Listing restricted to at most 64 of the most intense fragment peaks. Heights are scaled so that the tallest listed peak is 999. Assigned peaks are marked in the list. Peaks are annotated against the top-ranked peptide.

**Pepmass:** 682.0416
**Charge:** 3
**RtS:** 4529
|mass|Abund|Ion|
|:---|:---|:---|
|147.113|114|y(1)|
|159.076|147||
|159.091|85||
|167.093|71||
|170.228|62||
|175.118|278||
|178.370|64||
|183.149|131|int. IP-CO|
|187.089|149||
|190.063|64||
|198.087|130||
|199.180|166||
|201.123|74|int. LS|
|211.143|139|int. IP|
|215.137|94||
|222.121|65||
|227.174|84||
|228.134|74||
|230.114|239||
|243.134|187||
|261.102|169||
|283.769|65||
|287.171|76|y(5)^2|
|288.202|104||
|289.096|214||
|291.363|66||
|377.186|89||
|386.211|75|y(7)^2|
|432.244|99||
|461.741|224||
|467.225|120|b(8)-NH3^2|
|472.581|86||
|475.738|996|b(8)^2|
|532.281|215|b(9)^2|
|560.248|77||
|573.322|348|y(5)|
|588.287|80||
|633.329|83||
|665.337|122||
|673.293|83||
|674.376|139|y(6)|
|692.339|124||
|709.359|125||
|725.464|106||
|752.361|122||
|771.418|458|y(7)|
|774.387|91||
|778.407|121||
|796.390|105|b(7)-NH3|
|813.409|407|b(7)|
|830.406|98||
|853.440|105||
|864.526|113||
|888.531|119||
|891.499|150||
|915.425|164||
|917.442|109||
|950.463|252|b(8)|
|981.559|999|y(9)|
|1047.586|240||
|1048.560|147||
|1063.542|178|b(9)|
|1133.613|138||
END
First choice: KQEDQAIHIPLPTPLSEK (fairly confident, 90%)
Molecular formula: C91H150N24O29
Calculated mass: 2043.1001 Da
Backbone bonds with an ion: 7 of 17
Observed mass: 2043.103 Da

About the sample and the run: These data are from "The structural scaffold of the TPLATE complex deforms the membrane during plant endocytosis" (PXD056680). Source species: Arabidopsis thaliana. Peptides were generated by digestion with trypsin.